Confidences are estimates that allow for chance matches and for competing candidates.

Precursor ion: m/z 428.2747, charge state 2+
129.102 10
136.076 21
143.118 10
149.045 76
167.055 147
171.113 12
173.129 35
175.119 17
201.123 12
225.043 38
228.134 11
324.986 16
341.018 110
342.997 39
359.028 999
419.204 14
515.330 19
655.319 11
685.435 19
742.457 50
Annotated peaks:
175.119 y1
515.330 y4
685.435 y6
742.457 y7
171.113 b2
228.134 b3
143.118 a2
Proposed peptides:
1. LGGLQVLR | very likely
Modifications: none
Theoretical neutral mass: 854.5338 Da
Explained intensity: 8%
Backbone bonds with an ion: 5 of 7
Taxon: Homo sapiens
Stretches of unproven order: Q5-L7

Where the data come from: In terms of species, the sample is from Homo sapiens. Sample conditions: material: oocyte (single cell); time: metaphase II; treatment: in vitro maturation. Digestion of the proteins employed trypsin. Instrument: Q Exactive HF; fragmentation: HCD.